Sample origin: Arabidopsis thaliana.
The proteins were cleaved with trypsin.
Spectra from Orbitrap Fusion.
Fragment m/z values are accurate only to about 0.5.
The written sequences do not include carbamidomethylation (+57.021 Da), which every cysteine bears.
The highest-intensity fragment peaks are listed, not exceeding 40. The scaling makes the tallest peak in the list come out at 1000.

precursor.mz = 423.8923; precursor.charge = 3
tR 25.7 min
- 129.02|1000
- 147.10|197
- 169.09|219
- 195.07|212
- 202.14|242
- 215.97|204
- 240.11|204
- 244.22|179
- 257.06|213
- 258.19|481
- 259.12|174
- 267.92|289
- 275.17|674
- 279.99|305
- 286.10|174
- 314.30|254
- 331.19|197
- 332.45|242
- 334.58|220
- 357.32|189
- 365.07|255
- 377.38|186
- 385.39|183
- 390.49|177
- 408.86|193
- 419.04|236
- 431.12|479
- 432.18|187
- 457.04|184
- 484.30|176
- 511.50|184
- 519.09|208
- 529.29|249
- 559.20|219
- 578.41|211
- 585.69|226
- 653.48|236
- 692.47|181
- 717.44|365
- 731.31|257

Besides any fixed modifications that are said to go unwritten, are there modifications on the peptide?
Yes, the peptide bears oxidation on M11.

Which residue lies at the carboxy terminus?
Lysine, written K.

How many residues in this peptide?
12 residues.

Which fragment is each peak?
ion	m/z
y1 +K	147.10
y3 +AM[Oxidation]	365.07
y5 +HG	559.20
y5(2+)	279.99
y7 +GT	717.44
y8(2+) +V	408.86
y9(2+) +P	457.04
y11(2+) +KE	585.69
b3 +VKE	357.32
y1-18	129.02

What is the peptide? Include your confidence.
VKEPVGTHGAM[Oxidation]K
Est. probability: 0.99

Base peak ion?
m/z 129.02 corresponds to y1-18, i.e. the last residue (K), charge 1+ after loss of water.

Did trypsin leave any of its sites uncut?
Missed after K2; count 1.